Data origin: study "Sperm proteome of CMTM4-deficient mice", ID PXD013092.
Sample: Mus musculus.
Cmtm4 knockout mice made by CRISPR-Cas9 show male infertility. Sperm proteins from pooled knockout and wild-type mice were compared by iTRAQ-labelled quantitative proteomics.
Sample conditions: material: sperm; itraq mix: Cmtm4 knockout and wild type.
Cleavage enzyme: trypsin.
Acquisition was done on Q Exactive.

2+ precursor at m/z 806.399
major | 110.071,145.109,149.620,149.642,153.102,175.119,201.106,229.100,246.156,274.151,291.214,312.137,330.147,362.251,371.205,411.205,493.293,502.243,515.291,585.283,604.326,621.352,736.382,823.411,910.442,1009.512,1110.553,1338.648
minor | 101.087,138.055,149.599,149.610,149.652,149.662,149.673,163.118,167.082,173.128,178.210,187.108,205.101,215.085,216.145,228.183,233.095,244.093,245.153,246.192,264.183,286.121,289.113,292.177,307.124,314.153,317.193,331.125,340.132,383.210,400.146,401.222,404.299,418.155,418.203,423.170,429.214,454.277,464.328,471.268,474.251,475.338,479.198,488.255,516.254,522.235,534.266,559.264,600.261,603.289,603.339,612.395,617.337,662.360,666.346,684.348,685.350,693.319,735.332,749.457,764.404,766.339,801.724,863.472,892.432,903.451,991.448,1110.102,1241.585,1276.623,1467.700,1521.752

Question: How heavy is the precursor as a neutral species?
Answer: Subtract 1.00728 from the m/z and multiply the result by 2: 1610.783 Da.

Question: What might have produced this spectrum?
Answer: (itraq4)-EPMTVSSDQMAK(itraq4)
Confidence: high, 99%

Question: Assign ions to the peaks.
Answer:
ion	m/z
whole tag	145.109
VS internal	187.108
PM-CO internal	201.106
MT-CO internal	205.101
MT-H2O internal	215.085
PM internal	229.100
MT internal	233.095
DQ internal	244.093
a1	246.156
b1	274.151
y1	291.214
PMT-H2O internal	312.137
PMT internal	330.147
SDQ internal	331.125
y2	362.251
b2	371.205
SSDQ internal	418.155
PMTV internal	429.214
a3	474.251
y3	493.293
b3	502.243
b4-H2O	585.283
b4	603.289
y4-H2O	603.339
y4-NH3	604.326
y4	621.352
b5-H2O	684.348
y5	736.382
y6	823.411
y7-H2O	892.432
y7	910.442
b8	991.448
y8	1009.512
y9	1110.553
y10	1241.585
y11	1338.648

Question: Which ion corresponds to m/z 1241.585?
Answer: The ion observed at m/z 1241.585 is y10. It represents the last 10 residues (MTVSSDQMAK), charge 1+.

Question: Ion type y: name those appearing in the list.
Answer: y1, y2, y3, y4, y5, y6, y7, y8, y9, y10 and y11.

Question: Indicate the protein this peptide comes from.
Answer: Carbonic anhydrase 3 (Ca3, P16015), residues 213 to 224.